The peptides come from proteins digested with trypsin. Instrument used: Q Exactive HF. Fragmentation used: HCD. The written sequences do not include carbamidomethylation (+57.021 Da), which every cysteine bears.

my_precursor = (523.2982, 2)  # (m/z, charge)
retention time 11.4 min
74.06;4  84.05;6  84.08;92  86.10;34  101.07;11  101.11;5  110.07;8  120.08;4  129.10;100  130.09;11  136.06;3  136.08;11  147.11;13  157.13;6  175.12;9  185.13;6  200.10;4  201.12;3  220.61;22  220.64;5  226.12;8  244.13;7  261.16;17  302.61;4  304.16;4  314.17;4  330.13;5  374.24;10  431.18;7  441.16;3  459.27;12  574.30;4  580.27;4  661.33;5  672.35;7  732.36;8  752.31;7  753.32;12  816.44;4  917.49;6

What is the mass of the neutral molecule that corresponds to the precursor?
Subtract 1.00728 from the m/z and multiply the result by 2: 1044.582 Da.

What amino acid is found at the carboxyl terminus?
That is lysine (K).

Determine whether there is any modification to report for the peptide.
No modification to report.

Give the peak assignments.
y1 +K	147.11
y2 +N	261.16
y3 +L	374.24
y7	816.44
y8 +T	917.49
b6	672.35
y1-H2O	129.10
y1-NH3	130.09
y2-NH3	244.13
a1	101.11
int AEI	314.17
int EAE	330.13
int TEAE	431.18
immonium T	74.06
immonium E-H2O	84.05
immonium K-NH3	84.08
immonium L/I	86.10

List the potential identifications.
{"KTEAEILNK": "99%"}

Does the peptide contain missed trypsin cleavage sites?
Yes, 1: after K1.

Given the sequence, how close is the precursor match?
Against the calculated m/z of 523.2980, the error is +0.3 ppm.

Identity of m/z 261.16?
The ion at m/z 261.16 is y2, corresponding to the last 2 residues (NK), charge 1+.

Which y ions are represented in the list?
y1, y2, y3, y7 and y8.